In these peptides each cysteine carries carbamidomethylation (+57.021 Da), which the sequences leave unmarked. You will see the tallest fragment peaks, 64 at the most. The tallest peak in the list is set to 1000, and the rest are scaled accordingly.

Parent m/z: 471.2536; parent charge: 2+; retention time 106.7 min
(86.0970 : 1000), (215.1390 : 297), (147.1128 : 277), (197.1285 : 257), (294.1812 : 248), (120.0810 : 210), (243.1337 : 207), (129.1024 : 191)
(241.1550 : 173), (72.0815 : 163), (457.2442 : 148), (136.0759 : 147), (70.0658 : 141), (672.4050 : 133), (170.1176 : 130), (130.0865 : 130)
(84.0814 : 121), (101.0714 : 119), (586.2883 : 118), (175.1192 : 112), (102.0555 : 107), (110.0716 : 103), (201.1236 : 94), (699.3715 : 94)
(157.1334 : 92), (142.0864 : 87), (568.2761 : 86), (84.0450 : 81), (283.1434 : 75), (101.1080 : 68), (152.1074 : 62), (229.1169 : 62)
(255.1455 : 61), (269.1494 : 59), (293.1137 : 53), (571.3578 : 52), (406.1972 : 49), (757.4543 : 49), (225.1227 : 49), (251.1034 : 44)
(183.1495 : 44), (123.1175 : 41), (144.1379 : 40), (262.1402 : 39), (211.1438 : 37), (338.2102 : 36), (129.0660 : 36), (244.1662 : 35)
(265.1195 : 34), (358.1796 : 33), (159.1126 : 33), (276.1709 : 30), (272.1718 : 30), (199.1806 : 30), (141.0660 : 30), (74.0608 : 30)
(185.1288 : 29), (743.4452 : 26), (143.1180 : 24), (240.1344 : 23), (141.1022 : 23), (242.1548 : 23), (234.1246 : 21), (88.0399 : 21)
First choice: ELLEYFK [95%]
Mods: none; Molecular formula: C46H68N8O13; Calculated monoisotopic mass: 940.4906 Da
Identified fragments: 147.1128 -> y1+ | 294.1812 -> y2+ | 457.2442 -> y3+ | 586.2883 -> y4+ | 699.3715 -> y5+ | 243.1337 -> b2+ | 129.1024 -> y1-H2O+ | 130.0865 -> y1-NH3+ | 276.1709 -> y2-H2O+ | 568.2761 -> y4-H2O+ | 225.1227 -> b2-H2O+ | 338.2102 -> b3-H2O+ | 102.0555 -> a1+ | 215.1390 -> a2+ | 265.1195 -> internal EY-CO | 293.1137 -> internal EY | 406.1972 -> internal LEY | 84.0450 -> imm. E-H2O | 84.0814 -> imm. K-NH3 | 86.0970 -> imm. L/I | 101.1080 -> imm. K | 120.0810 -> imm. F | 136.0759 -> imm. Y

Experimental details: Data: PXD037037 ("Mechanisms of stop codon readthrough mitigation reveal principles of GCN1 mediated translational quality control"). Species in the dataset: Caenorhabditis elegans and Homo sapiens. Digest: trypsin. Peptides were fragmented with HCD and the spectra were recorded on Q Exactive HF.